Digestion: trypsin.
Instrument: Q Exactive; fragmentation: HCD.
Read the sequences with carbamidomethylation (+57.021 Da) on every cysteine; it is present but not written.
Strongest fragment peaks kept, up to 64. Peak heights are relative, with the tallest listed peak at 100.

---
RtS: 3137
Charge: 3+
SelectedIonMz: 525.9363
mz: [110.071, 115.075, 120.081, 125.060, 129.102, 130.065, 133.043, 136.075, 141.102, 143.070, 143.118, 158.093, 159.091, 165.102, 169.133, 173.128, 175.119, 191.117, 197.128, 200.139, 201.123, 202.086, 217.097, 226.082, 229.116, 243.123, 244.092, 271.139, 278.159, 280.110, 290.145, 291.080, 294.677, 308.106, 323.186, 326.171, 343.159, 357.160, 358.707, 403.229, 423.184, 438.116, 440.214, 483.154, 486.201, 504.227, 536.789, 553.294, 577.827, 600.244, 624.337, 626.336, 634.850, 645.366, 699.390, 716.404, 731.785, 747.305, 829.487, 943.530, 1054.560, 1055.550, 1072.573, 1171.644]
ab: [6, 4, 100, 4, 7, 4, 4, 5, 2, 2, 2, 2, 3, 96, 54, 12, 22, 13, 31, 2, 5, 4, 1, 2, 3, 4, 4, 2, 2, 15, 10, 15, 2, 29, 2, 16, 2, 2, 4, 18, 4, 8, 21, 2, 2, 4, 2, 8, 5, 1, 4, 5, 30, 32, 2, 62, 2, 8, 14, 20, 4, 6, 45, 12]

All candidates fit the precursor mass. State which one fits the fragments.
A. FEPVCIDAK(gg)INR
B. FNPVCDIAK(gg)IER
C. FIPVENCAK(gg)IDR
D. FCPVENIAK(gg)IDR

D fits best. Matches (b and y ions) = 2 for A, 1 for B, 7 for C and 16 for D.

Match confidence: confident
Ions assigned:
imm(F): 120.081
y5: 716.404
internal-PV-CO: 169.133
y8: 1072.573
y4: 645.366
internal-PV: 197.128
y10++: 634.850
b2: 308.106
y1: 175.119
internal-PVEN: 440.214
y7: 943.530
y3: 403.229
internal-PVE: 326.171
a2: 280.110
y6: 829.487
y9: 1171.644
y2: 290.145
b6: 747.305
internal-PVENI: 553.294
y8-NH3: 1055.550
internal-VE-CO: 201.123
y10-NH3++: 626.336
internal-EN: 244.092
y5++: 358.707
b4: 504.227
y8-H2O: 1054.560
internal-PVENIA: 624.337
imm(C(cam)): 133.043
internal-VE: 229.116
y8++: 536.789
y4++: 323.186
internal-EN-H2O: 226.082
internal-CPV: 357.160
y1-NH3: 158.093
internal-CPVE: 486.201
internal-VEN: 343.159